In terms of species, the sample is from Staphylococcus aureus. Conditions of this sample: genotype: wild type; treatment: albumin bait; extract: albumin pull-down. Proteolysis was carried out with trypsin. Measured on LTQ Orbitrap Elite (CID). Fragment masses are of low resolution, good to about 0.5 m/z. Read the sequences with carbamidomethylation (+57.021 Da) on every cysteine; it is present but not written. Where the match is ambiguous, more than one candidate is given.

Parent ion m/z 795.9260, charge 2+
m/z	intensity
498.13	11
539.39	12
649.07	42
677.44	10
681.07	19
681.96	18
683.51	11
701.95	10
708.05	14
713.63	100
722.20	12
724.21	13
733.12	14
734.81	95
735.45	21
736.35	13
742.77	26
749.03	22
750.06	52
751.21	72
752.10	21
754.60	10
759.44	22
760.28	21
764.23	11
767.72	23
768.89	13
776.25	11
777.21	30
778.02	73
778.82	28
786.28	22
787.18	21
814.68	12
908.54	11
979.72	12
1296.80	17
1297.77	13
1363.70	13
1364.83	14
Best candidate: VKALAEAARESGLEF (0.99)
Residues whose order the peaks leave open: V1-K2, A3-E6, E10-L13
Matched peaks:
498.13	11	n/a
539.39	12	n/a
649.07	42	b13^2
677.44	10	n/a
681.07	19	y6
681.96	18	n/a
683.51	11	b7
701.95	10	n/a
708.05	14	n/a
713.63	100	b14^2
722.20	12	n/a
724.21	13	n/a
733.12	14	n/a
734.81	95	n/a
735.45	21	n/a
736.35	13	n/a
742.77	26	n/a
749.03	22	n/a
750.06	52	n/a
751.21	72	n/a
752.10	21	n/a
754.60	10	b8
759.44	22	n/a
760.28	21	n/a
764.23	11	n/a
767.72	23	n/a
768.89	13	n/a
776.25	11	n/a
777.21	30	n/a
778.02	73	n/a
778.82	28	n/a
786.28	22	n/a
787.18	21	n/a
814.68	12	n/a
908.54	11	y8
979.72	12	y9
1296.80	17	b13
1297.77	13	b13 isotope
1363.70	13	y13
1364.83	14	y13 isotope